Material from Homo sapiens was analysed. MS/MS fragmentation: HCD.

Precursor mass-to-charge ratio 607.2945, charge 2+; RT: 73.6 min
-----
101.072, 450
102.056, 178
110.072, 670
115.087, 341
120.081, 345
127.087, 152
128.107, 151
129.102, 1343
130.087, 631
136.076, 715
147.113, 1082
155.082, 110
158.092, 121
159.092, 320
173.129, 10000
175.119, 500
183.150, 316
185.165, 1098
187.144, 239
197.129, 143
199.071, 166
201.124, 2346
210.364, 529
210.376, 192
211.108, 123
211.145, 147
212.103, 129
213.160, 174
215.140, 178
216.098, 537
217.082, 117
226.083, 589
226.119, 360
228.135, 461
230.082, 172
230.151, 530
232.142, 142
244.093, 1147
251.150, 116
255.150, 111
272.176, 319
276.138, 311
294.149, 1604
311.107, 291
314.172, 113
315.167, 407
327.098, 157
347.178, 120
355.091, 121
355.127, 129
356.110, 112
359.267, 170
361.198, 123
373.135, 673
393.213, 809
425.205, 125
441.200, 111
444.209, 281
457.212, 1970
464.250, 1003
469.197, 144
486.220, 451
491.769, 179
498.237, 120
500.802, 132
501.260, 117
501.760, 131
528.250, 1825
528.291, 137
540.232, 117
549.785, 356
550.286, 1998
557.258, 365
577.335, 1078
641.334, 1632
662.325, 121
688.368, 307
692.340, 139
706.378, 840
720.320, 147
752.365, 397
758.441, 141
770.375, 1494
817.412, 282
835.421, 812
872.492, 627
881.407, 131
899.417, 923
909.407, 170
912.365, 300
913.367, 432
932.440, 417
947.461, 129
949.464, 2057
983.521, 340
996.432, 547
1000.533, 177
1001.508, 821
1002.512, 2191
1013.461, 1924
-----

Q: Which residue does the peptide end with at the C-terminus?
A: Lysine, symbol K.

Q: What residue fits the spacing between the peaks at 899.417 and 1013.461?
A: The separation is 114.044, consistent with asparagine (N) at residue mass 114.043.

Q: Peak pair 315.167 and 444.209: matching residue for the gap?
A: The two peaks differ by 129.042; this matches glutamate (E), residue mass 129.043.

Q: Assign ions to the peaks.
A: 102.056: imm. E; 129.102: y1-H2O; 130.087: y1-NH3; 136.076: imm. Y; 147.113: y1; 173.129: a2; 201.124: b2; 216.098: int. NE-CO; 226.083: int. NE-H2O; 228.135: int. LN; 230.151: y2-CH4SO; 244.093: int. NE; 276.138: y2-H2O; 294.149: y2; 311.107: int. YM[+15.9949]; 314.172: int. ELA; 315.167: b3; 355.127: int. NEE-H2O; 373.135: int. NEE; 393.213: y3-CH4SO; 444.209: b4; 457.212: y3; 464.250: y4-CH4SO; 486.220: int. LNEE; 528.250: y4; 577.335: y5-CH4SO; 641.334: y5; 706.378: y6-CH4SO; 752.365: y6-H2O; 770.375: y6; 835.421: y7-CH4SO; 881.407: y7-H2O; 899.417: y7; 949.464: y8-CH4SO; 996.432: y8-NH3; 1013.461: y8

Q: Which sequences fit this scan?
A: SLNEELAYM[+15.9949]K (99%)

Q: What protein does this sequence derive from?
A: Keratin, type I cytoskeletal 12 (KRT12, Q99456), residues 255 to 264 (other genes whose proteins hold it: 1).